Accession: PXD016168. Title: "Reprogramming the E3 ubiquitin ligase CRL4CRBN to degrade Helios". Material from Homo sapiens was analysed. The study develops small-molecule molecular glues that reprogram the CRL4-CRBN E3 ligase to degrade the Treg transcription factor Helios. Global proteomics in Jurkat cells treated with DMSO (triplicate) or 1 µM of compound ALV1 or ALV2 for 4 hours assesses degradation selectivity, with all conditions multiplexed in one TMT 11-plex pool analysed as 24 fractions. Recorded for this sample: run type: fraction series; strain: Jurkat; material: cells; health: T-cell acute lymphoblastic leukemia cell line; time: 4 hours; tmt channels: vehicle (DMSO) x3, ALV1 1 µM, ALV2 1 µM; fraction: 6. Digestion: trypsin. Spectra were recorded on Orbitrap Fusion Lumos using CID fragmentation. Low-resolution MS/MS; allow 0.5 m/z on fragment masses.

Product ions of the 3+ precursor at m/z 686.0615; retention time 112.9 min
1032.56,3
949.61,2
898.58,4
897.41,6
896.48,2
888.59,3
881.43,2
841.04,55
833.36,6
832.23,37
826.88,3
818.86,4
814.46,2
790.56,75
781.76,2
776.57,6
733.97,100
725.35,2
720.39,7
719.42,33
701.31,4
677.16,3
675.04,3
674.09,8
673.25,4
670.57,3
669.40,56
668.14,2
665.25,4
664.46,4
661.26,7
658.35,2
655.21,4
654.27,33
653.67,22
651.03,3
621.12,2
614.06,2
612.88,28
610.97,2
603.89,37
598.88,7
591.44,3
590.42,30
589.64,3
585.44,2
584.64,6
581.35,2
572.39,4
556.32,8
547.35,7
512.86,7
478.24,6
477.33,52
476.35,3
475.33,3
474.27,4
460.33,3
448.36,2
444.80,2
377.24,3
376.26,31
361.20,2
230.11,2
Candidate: (tmt)-TLHQGEESLLELTK(tmt) - firm, 99%
Modified residues: a TMT 6/10/11-plex tag on the N-terminus and a TMT 6/10/11-plex tag on K14
Calculated mass: 2055.1618 Da
Share of listed intensity explained: 70%
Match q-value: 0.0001
Protein's organism: Homo sapiens
Observed mass: 2055.163 Da
Order taken from the database: T1-Q4, G5-E7
Fragment matches:
1032.56,3 y7
949.61,2 ?
898.58,4 ?
897.41,6 ?
896.48,2 ?
888.59,3 ?
881.43,2 ?
841.04,55 b13²⁺
833.36,6 ?
832.23,37 ?
826.88,3 ?
818.86,4 ?
814.46,2 ?
790.56,75 b12²⁺
781.76,2 ?
776.57,6 ?
733.97,100 b11²⁺
725.35,2 ?
720.39,7 y4+i
719.42,33 y4
701.31,4 ?
677.16,3 ?
675.04,3 ?
674.09,8 y10²⁺
673.25,4 ?
670.57,3 ?
669.40,56 b10²⁺
668.14,2 ?
665.25,4 ?
664.46,4 ?
661.26,7 ?
658.35,2 ?
655.21,4 ?
654.27,33 ?
653.67,22 ?
651.03,3 ?
621.12,2 ?
614.06,2 ?
612.88,28 b9²⁺
610.97,2 ?
603.89,37 b9-H2O²⁺
598.88,7 ?
591.44,3 y3+i
590.42,30 y3
589.64,3 ?
585.44,2 ?
584.64,6 ?
581.35,2 ?
572.39,4 ?
556.32,8 b8²⁺
547.35,7 ?
512.86,7 b7²⁺
478.24,6 y2+i
477.33,52 y2
476.35,3 ?
475.33,3 ?
474.27,4 ?
460.33,3 y2-NH3
448.36,2 ?
444.80,2 ?
377.24,3 y1+i
376.26,31 y1
361.20,2 ?
230.11,2 ?